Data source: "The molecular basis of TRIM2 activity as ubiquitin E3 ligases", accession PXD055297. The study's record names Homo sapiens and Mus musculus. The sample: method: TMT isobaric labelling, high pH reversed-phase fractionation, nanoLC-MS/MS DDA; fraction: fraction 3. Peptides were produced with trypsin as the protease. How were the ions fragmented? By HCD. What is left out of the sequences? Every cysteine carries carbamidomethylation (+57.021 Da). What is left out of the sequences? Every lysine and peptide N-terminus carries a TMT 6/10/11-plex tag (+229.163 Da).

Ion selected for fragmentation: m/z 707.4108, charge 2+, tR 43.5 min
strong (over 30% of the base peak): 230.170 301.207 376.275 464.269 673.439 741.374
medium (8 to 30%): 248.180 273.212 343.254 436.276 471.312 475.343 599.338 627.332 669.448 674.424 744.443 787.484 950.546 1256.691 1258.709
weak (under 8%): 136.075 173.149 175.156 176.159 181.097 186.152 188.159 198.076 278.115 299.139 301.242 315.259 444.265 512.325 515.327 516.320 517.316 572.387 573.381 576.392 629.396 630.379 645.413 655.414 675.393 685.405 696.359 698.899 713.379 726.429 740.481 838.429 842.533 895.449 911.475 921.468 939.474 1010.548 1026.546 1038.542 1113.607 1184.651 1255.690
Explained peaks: 376.275 (y1) | 475.343 (y2) | 576.392 (y3) | 673.439 (y4) | 787.484 (y5) | 950.546 (y6) | 1113.607 (y7) | 301.207 (b1) | 464.269 (b2) | 627.332 (b3) | 741.374 (b4) | 838.429 (b5) | 939.474 (b6) | 1038.542 (b7) | 921.468 (b6-18) | 273.212 (a1) | 436.276 (a2) | 599.338 (a3) | 713.379 (a4) | 911.475 (a6) | 1010.548 (a7) | 698.899 (parent-17^2) | 278.115 (internal-YN) | 136.075 (imm Y) | 230.170 (intact tag)
Shortlist:
1. AYYNPTVK [almost certain]
PTMs: only the fixed ones
Molecular formula: C61[13C]8H106N12[15N]2O17
Calculated mass: 1412.8069 Da
Share of listed intensity explained: 68%
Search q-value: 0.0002
Taxon: Mus musculus
Neutral mass: 1412.807 Da
Residues whose order the peaks leave open: none